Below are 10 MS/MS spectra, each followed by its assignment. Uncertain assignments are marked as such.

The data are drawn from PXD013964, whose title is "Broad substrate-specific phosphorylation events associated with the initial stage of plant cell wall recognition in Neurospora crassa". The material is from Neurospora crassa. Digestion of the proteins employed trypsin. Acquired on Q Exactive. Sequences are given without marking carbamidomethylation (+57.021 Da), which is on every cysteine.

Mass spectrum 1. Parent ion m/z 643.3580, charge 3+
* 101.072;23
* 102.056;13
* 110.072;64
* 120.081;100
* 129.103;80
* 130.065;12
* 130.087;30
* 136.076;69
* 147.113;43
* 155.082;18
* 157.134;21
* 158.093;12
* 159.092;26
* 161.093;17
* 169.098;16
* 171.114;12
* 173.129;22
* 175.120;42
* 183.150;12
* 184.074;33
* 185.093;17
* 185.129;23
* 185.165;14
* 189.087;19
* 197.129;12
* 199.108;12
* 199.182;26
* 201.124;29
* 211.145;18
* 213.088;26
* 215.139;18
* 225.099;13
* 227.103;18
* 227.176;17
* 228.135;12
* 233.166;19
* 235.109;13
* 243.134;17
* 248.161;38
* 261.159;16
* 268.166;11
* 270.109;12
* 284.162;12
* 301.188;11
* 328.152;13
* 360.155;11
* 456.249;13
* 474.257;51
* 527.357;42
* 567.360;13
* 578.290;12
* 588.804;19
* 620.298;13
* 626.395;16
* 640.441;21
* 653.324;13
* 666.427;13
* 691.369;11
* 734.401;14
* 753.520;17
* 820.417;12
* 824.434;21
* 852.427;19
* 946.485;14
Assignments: y1 = 147.11; y5 = 567.36; y6 = 666.43; b2 = 211.15; b6 = 653.32; y1-H2O = 129.10; y1-NH3 = 130.09; a2 = 183.15; imm Q = 101.07; imm E = 102.06; imm H = 110.07
First choice: IPEAQNPGDINIVLGHLK (confidence 90%)
Modified residues: none; Calculated mass: 1927.0527 Da; Error: -0.3 ppm; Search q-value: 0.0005

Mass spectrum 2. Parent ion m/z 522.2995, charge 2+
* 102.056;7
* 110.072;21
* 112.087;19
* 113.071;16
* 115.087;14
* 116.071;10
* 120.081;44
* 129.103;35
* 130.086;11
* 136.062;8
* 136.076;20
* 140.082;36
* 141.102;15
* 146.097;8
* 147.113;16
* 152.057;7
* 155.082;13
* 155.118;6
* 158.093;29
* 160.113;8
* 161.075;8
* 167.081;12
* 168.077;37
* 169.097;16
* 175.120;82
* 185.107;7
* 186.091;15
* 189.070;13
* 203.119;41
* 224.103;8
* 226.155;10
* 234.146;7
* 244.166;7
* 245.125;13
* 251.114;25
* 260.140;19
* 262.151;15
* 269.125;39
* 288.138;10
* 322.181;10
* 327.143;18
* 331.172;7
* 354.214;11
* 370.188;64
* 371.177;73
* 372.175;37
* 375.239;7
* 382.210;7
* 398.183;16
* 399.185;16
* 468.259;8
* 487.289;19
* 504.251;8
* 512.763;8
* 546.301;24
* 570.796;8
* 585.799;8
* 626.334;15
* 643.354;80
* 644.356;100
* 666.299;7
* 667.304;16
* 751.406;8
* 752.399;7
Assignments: y1 = 147.11; y5 = 487.29; b2 = 189.07; b3 = 288.14; y1-H2O = 129.10; y1-NH3 = 130.09; b5-H2O = 468.26; a2 = 161.08; a3 = 260.14
First choice: GMVVVAPGSVK (confidence 90%)
Modified residues: none; Calculated mass: 1042.5845 Da; Error: -0.1 ppm; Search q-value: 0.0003

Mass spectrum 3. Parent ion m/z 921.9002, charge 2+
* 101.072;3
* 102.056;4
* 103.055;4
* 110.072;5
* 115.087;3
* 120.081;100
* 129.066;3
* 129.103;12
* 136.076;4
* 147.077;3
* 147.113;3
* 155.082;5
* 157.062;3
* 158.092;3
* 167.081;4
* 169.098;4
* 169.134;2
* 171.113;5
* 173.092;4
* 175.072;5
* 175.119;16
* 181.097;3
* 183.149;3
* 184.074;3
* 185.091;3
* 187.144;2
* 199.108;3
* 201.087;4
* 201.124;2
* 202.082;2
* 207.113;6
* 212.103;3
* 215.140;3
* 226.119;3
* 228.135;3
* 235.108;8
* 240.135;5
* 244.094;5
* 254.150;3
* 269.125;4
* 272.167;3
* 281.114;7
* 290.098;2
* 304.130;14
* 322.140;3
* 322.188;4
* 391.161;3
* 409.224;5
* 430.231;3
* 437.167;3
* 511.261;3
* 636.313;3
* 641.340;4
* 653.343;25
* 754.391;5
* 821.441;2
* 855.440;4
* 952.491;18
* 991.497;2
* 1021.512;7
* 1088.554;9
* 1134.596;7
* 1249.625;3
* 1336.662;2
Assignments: y1 = 175.12; y2 = 322.19; y3 = 409.22; y5 = 653.34; y6 = 754.39; y7 = 855.44; y8 = 952.49; b2 = 175.07; b3 = 322.14; y1-NH3 = 158.09; y5-NH3 = 636.31; y9-H3PO4 = 1021.51; y9-H3PO4(2+) = 511.26; y10-H3PO4 = 1134.60; y11-H3PO4 = 1249.63; y12-H3PO4 = 1336.66; b2-H2O = 157.06; b3-H2O = 304.13; b4-H2O = 391.16; a2 = 147.08; int PT-CO = 171.11; int PT-H2O = 181.10; int PT = 199.11; int SF-CO = 207.11; int SF = 235.11; int SSD = 290.10; int FSSD = 437.17; imm F = 120.08
First choice: SSFSSDLS[Phospho]PTTPFSFR (confidence 99%)
Modified residues: phosphorylation on S8; Calculated mass: 1841.7873 Da; Error: -0.8 ppm; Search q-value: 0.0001

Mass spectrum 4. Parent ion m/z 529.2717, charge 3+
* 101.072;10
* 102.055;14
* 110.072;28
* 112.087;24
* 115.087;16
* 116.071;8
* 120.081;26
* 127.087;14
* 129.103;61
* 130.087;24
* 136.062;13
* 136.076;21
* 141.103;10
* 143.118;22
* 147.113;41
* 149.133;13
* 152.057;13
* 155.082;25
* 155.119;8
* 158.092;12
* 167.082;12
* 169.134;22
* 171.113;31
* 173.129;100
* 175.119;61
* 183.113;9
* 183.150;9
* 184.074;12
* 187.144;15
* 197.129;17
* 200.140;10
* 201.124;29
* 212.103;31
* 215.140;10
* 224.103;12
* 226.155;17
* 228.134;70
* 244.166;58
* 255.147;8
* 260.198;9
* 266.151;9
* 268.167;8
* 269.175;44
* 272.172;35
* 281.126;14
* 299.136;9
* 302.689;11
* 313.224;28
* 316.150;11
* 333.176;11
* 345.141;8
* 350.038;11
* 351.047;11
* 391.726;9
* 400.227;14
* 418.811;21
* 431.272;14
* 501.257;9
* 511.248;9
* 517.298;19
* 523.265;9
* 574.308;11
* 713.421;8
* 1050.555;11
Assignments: y1 = 147.11; y2 = 244.17; y5 = 517.30; y7 = 713.42; b2 = 171.11; b3 = 228.13; y1-H2O = 129.10; y1-NH3 = 130.09; y2-H2O = 226.16; y8-H3PO4(2+) = 391.73; y12-H3PO4 = 1050.56; y13-H3PO4(2+) = 574.31; a2 = 143.12; a3 = 200.14; precursor-H2O(3+) = 523.27; int PGG = 212.10; int GLP = 268.17
First choice: LGGLPGGPGS[Phospho]PVTATPK (confidence 99%)
Modified residues: phosphorylation on S10; Calculated mass: 1584.7913 Da; Error: +1.3 ppm; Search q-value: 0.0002

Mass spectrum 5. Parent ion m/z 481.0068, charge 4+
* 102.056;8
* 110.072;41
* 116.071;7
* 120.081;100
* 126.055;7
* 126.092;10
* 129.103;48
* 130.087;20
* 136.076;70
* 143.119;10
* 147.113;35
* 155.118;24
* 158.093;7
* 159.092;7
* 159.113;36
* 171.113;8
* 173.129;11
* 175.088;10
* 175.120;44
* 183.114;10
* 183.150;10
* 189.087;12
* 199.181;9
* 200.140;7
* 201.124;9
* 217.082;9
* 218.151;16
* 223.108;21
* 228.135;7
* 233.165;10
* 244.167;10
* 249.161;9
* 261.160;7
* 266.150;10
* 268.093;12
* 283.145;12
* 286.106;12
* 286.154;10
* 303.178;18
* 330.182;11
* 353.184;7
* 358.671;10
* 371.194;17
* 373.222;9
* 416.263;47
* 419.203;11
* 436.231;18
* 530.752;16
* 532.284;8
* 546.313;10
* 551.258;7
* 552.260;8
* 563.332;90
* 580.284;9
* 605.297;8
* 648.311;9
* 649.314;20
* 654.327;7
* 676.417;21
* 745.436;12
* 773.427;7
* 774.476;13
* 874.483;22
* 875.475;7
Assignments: y1 = 147.11; y2 = 218.15; y3(2+) = 159.11; b3 = 228.14; y1-H2O = 129.10; y1-NH3 = 130.09; y2-NH3 = 201.12; a3 = 200.14; imm H = 110.07; imm F = 120.08; imm Y = 136.08
First choice: GGLPPGSYGLHGHGVFAVAK (confidence 60%); alternatively something else (confidence 40%)

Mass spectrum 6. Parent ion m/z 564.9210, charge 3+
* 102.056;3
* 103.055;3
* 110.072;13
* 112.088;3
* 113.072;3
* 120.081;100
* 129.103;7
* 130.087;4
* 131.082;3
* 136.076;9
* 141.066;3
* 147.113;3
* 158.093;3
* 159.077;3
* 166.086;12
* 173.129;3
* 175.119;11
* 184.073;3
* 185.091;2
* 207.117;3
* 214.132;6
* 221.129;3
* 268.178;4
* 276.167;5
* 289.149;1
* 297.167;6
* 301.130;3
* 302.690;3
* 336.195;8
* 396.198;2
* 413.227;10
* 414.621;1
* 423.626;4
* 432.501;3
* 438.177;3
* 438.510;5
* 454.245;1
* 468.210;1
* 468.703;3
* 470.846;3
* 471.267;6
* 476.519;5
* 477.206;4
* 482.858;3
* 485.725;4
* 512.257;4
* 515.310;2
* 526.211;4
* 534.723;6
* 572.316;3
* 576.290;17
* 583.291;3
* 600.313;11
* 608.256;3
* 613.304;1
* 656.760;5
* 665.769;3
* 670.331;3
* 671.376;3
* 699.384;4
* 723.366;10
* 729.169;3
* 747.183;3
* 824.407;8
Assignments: y1 = 175.12; y2 = 276.17; y3 = 413.23; y3(2+) = 207.12; y4 = 576.29; y5 = 723.37; y6 = 824.41; b2 = 214.13; y1-NH3 = 158.09; y3-NH3 = 396.20; b3-H3PO4 = 297.17; b6-H3PO4 = 512.26; b7-H3PO4 = 613.30; b8-H3PO4 = 670.33; int GT-CO = 131.08; int GT-H2O = 141.07; int GT = 159.08; int YH = 301.13; imm H = 110.07; imm R-NH3 = 112.09; imm F = 120.08; imm Y = 136.08
First choice: RGT[Phospho]GTGTGTTFYHTR (confidence 75%); alternatively RGTGT[Phospho]GTGTTFYHTR (confidence 15%); alternatively RGTGTGT[Phospho]GTTFYHTR (confidence 10%)

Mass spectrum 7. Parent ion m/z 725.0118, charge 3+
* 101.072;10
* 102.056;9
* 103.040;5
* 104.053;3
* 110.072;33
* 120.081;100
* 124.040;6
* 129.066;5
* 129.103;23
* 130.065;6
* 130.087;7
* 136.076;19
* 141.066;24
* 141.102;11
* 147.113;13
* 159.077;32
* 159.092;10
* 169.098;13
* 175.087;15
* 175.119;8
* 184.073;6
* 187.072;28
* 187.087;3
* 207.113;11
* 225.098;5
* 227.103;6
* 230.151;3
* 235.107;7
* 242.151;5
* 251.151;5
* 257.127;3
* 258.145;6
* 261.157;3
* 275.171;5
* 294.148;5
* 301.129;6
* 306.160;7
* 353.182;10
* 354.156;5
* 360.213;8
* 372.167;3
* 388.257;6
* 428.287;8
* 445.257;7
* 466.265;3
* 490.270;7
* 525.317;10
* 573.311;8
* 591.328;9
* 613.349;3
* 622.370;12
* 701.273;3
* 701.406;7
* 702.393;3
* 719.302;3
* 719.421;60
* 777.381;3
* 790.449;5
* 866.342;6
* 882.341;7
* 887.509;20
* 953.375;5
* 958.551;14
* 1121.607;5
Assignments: y1 = 147.11; y2 = 275.17; y3 = 388.26; y4 = 525.32; y5 = 622.37; y6 = 719.42; y6(2+) = 360.21; y7 = 790.45; y8 = 887.51; y9 = 958.55; y10 = 1121.61; b2 = 187.07; y1-H2O = 129.10; y1-NH3 = 130.09; y2-NH3 = 258.15; y6-NH3 = 702.39; a2 = 159.08; int AP-CO = 141.10; int AP = 169.10; int FS-CO = 207.11; int SH = 225.10; int FS = 235.11; int LQ = 242.15; int HL = 251.15; int HY = 301.13; int FSH-H2O = 354.16; int FSH = 372.17; int PPHL = 445.26; int PPHLQ = 573.31; int PAPPHL = 613.35; imm Q = 101.07; imm E = 102.06; imm M = 104.05; imm H = 110.07; imm F = 120.08; imm Y = 136.08
First choice: GEFSMEFSHYAPAPPHLQK (confidence 99%)
Modified residues: none; Calculated mass: 2172.0099 Da; Error: +1.7 ppm; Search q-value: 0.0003

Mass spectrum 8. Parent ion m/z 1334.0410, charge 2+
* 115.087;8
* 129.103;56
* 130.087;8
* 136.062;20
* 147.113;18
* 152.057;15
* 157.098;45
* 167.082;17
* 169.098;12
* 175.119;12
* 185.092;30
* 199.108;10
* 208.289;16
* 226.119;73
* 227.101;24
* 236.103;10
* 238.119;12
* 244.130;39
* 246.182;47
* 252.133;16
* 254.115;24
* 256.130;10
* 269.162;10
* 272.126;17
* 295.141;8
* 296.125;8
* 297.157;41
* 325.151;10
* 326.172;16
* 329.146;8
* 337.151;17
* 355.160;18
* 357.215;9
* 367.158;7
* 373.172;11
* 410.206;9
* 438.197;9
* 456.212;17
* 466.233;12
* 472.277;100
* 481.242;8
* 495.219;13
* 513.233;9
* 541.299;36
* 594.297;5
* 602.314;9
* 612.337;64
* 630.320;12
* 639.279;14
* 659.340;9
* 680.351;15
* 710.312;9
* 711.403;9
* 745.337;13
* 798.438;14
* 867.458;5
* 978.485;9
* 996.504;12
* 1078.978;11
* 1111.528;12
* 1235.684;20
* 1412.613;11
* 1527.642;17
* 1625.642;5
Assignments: y1 = 147.11; y2 = 246.18; y4 = 472.28; y5 = 639.28; y6 = 710.31; b2 = 157.10; b3 = 244.13; y1-NH3 = 130.09; y3-H2O = 357.22; y5-H3PO4 = 541.30; y6-H3PO4 = 612.34; y7-H3PO4 = 711.40; y8-H3PO4 = 798.44; y15-H3PO4 = 1625.64; b3-H2O = 226.12; b4-H2O = 297.16; b6-H2O = 481.24; a2 = 129.10; int PS-H2O = 167.08; int AP = 169.10; int PS = 185.09; int SAP-H2O = 238.12; int PSS-H2O = 254.12; int SAP = 256.13; int PSS = 272.13; int PEV = 326.17; int PSST = 373.17
First choice: GVSAPSSTTGVDADDDES[Phospho]SVAS[Phospho]PEVK (confidence 65%); alternatively GVSAPSST[Phospho]TGVDADDDESSVAS[Phospho]PEVK (confidence 5%); alternatively GVSAPS[Phospho]STTGVDADDDESSVAS[Phospho]PEVK (confidence 5%); alternatively something else (confidence 25%)

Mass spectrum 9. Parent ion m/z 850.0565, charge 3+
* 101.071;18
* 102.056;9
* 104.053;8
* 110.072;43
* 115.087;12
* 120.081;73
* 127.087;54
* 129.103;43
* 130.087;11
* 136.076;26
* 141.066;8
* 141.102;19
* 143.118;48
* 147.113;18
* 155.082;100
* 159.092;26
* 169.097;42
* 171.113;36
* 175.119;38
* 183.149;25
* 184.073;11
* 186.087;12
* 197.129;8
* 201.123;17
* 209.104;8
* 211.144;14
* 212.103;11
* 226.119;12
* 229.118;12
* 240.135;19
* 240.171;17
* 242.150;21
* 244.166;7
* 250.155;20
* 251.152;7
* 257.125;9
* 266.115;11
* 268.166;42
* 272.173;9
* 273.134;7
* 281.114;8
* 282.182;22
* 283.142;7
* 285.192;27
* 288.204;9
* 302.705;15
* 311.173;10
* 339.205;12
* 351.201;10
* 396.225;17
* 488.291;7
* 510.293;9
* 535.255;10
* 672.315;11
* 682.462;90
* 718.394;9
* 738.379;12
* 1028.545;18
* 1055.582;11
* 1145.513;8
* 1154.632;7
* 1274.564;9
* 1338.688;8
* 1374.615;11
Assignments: y1 = 147.11; y5 = 535.26; y6 = 672.32; y10 = 1145.51; b2 = 171.11; b3 = 242.15; y1-H2O = 129.10; y1-NH3 = 130.09; a2 = 143.12; imm E = 102.06; imm M = 104.05; imm H = 110.07; imm Y = 136.08; imm W = 159.09
First choice: AVANWNDYGALVEACIEHGEAMK (confidence 90%)
Modified residues: only the fixed ones; Calculated mass: 2547.1522 Da; Error: -1.8 ppm; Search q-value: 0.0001

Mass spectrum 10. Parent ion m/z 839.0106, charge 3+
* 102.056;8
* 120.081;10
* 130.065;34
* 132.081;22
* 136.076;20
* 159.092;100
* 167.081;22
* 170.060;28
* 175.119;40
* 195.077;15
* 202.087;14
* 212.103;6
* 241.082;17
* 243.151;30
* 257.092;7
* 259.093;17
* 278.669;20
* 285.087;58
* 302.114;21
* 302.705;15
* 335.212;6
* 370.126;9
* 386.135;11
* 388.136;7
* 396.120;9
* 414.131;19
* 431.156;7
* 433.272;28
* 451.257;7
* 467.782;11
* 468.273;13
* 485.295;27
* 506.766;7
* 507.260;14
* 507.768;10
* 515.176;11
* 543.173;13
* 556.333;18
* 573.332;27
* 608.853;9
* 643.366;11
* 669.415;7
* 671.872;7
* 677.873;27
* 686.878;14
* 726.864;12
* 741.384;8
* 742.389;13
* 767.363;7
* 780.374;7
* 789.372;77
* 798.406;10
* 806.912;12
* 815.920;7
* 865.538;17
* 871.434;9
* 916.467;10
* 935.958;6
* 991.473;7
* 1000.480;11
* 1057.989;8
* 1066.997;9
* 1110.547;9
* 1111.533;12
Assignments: y1 = 175.12; y4 = 485.30; y4(2+) = 243.15; y5 = 556.33; y5(2+) = 278.67; y6 = 669.42; y6(2+) = 335.21; y8 = 865.54; y8(2+) = 433.27; b2 = 302.11; b3 = 431.16; y4-NH3 = 468.27; y9-H3PO4(2+) = 467.78; y9-H2O(2+) = 507.77; y11-H3PO4(2+) = 573.33; y12-H3PO4(2+) = 608.85; int EEE-H2O = 370.13; int EEE = 388.14; imm E = 102.06; imm W = 159.09
First choice: WDEEEEESS[Phospho]APNS[Phospho]PVLAPGRR (confidence 60%); alternatively WDEEEEES[Phospho]SAPNS[Phospho]PVLAPGRR (confidence 35%)